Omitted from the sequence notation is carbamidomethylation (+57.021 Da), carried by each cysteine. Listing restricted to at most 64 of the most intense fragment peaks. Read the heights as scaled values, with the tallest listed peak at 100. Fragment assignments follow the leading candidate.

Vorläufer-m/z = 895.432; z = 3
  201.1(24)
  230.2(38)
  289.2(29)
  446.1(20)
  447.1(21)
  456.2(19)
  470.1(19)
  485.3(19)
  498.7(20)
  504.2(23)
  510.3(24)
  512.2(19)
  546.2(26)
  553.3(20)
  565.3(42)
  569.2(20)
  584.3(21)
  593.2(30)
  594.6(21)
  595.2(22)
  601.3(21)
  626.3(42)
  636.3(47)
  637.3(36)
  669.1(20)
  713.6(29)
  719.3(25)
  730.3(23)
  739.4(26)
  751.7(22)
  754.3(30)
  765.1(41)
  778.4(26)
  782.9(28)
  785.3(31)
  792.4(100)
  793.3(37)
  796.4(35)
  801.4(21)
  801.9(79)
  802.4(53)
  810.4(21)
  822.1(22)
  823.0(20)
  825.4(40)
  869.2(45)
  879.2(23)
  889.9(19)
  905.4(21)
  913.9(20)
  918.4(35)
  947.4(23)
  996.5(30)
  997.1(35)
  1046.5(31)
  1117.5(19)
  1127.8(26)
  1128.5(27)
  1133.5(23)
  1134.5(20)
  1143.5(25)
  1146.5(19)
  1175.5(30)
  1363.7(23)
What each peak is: y7 792.4, y5 636.3, y4 565.3, b2 230.2, y7 isotope 793.3, b8 918.4, y18++ 1046.5, b7-H2O 785.3, b10 1175.5, b5 593.2, y2 289.2, y9++ 510.3, y10 1133.5, y8 905.4, y10 isotope 1134.5, b4 446.1
What it could be:
#1 TQTDFPIDWAM(ox)TQNNLGVAYINR (99%)
Calculated mass: 2683.2701 Da
Backbone bonds with an ion: 12 of 22
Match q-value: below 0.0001
Protein match: TPR repeat (Tery_2481, Q111Y5)
Species: Trichodesmium erythraeum
Observed mass: 2683.274 Da

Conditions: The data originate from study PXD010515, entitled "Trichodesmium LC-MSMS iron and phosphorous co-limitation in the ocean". Organism of origin: Trichodesmium erythraeum IMS101. The sample: strain: IMS101. The proteins had been digested by trypsin. The measurements were made on Orbitrap Fusion. Fragment m/z values are accurate only to about 0.5.